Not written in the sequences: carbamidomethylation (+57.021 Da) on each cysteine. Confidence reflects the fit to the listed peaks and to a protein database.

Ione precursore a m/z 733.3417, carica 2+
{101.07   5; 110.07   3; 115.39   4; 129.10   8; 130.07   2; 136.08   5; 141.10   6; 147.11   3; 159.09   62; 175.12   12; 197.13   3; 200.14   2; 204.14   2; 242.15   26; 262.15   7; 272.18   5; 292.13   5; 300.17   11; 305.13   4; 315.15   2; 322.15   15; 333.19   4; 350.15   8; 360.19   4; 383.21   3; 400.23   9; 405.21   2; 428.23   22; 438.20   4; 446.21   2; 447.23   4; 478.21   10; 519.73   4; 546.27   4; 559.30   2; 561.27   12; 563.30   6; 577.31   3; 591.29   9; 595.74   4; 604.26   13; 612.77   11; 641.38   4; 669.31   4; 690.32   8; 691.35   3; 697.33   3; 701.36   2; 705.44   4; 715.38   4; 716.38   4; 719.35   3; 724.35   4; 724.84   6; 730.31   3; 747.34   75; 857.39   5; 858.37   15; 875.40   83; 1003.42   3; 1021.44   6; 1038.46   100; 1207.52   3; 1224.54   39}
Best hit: GAIWYQGENNASR
Reliability: 99%
Modified residues: none | Molecular formula: C63H92N20O21 | Mass error: -3.9 ppm | Cleavages seen: 10 of 12 | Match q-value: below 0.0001 | Precursor neutral mass: 1464.669 Da
Matched peaks:
{101.07   5 = a2; 110.07   3 = ?; 115.39   4 = ?; 129.10   8 = ?; 130.07   2 = ?; 136.08   5 = imm Y; 141.10   6 = ?; 147.11   3 = ?; 159.09   62 = imm W; 175.12   12 = y1; 197.13   3 = ?; 200.14   2 = ?; 204.14   2 = ?; 242.15   26 = b3; 262.15   7 = y2; 272.18   5 = int IW-28; 292.13   5 = int YQ; 300.17   11 = int IW; 305.13   4 = ?; 315.15   2 = ?; 322.15   15 = int WY-28; 333.19   4 = y3; 350.15   8 = int WY; 360.19   4 = ?; 383.21   3 = ?; 400.23   9 = a4; 405.21   2 = ?; 428.23   22 = b4; 438.20   4 = y8(2+); 446.21   2 = ?; 447.23   4 = y4; 478.21   10 = int WYQ; 519.73   4 = y9(2+); 546.27   4 = ?; 559.30   2 = ?; 561.27   12 = y5; 563.30   6 = a5; 577.31   3 = ?; 591.29   9 = b5; 595.74   4 = ?; 604.26   13 = y10-17(2+); 612.77   11 = y10(2+); 641.38   4 = ?; 669.31   4 = ?; 690.32   8 = y6; 691.35   3 = a6; 697.33   3 = ?; 701.36   2 = ?; 705.44   4 = ?; 715.38   4 = ?; 716.38   4 = ?; 719.35   3 = b6; 724.35   4 = precursor-18(2+); 724.84   6 = precursor-17(2+); 730.31   3 = y7-17; 747.34   75 = y7; 857.39   5 = y8-18; 858.37   15 = y8-17; 875.40   83 = y8; 1003.42   3 = ?; 1021.44   6 = y9-17; 1038.46   100 = y9; 1207.52   3 = y10-17; 1224.54   39 = y10}

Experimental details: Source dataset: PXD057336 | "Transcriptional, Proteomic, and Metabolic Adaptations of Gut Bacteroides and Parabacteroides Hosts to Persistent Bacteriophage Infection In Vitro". The peptides come from proteins digested with trypsin. Note that the data were acquired on Orbitrap Exploris 480 with HCD fragmentation.